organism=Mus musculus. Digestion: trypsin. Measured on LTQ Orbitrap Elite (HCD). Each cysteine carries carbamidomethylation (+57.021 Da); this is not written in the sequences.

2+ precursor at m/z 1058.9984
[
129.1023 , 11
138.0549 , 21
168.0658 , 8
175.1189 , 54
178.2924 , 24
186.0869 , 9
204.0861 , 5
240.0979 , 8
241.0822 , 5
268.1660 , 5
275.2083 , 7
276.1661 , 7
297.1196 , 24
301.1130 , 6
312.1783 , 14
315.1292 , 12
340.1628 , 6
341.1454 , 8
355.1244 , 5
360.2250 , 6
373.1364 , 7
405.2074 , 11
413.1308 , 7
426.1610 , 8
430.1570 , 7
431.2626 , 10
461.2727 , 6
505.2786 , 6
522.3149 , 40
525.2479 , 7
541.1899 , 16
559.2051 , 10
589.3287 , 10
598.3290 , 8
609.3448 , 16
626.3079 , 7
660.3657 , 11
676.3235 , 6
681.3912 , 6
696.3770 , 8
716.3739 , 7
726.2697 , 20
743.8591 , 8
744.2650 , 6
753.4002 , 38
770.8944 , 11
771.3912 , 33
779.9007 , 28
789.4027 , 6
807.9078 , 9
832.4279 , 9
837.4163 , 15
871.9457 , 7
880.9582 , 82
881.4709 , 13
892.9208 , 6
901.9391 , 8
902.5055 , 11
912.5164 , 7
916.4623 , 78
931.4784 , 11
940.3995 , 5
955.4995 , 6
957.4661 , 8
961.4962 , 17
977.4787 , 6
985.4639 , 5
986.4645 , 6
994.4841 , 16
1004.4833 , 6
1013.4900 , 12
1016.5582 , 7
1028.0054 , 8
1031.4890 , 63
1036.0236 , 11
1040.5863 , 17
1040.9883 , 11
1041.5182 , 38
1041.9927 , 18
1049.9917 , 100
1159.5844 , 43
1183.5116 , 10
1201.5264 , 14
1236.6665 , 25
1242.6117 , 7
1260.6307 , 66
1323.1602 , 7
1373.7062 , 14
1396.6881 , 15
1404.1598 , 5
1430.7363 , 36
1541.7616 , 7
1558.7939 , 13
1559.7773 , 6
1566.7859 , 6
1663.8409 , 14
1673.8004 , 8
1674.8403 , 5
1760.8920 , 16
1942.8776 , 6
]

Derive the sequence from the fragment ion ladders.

Precursor record: m/z 1058.9984 | charge 2+ | neutral mass 2115.982 Da.

Starting from water plus a proton (19.018), the y series reads from the C-terminus:
y1 175.1189: +156.1011 = R
y2 312.1783: +137.0594 = H
y4 522.3149: +210.1366 = possibly L/I + P
y5 609.3448: +87.0299 = S
y6 696.3770: +87.0322 = S
y7 753.4002: +57.0232 = G
y8 916.4623: +163.0621 = Y
y9 1031.4890: +115.0267 = D
y10 1159.5844: +128.0954 = K
y11 1260.6307: +101.0463 = T
y12 1373.7062: +113.0755 = L/I
y13 1430.7363: +57.0301 = G
y14 1558.7939: +128.0576 = Q
Gap from the last y ion to MH+: 558.20 = a gap (residues unknown)

Reading from the N-terminal end, the b series starts at a proton (1.007):
b 315.1292: +314.1219 = possibly Q + W
b 1201.5264: +886.3972 = a gap (residues unknown)
b 1942.8776: +741.3512 = a gap (residues unknown)
MH+ less water exceeds the last b ion by 156.10, corresponding to R

b 315.1292 plus y 1558.7939 differs from the neutral mass plus two protons by 244.07 = possibly D + E, or M(+15.99) + P

Together the steps give (314.1219 Da)(244.07 Da)QGLTKDYGSS(210.1366 Da)HR, with each open stretch written as its mass. Read L as L or I.

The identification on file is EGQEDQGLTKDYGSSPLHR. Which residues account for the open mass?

314.1219 = EGQ (calculated 314.123)
244.07 = ED (calculated 244.070)
210.1366 = PL (calculated 210.137)
Whole peptide: calculated 2115.982 Da, measured 2115.982.

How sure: 0.99
Ions assigned: y1 (175.1189), y2 (312.1783), y4 (522.3149), y5 (609.3448), y6 (696.3770), y7 (753.4002), y8 (916.4623), y9 (1031.4890), y10 (1159.5844), y11 (1260.6307), y12 (1373.7062), y13 (1430.7363), y14 (1558.7939), y14++ (779.9007), y15++ (837.4163), y16++ (901.9391), y18++ (994.4841), b3 (315.1292), b11 (1201.5264), b18 (1942.8776), y11-H2O (1242.6117), y14-NH3 (1541.7616), y14-H2O++ (770.8944), y14-NH3++ (771.3912), y18-H2O++ (985.4639), b3-H2O (297.1196), b4-H2O (426.1610), b5-H2O (541.1899), b7-H2O (726.2697), b9-H2O (940.3995), b11-H2O (1183.5116), prec-H2O++ (1049.9917), int(GQ) (186.0869), int(DQG) (301.1130), int(QED-H2O) (355.1244), int(QED) (373.1364), int(GQED) (430.1570)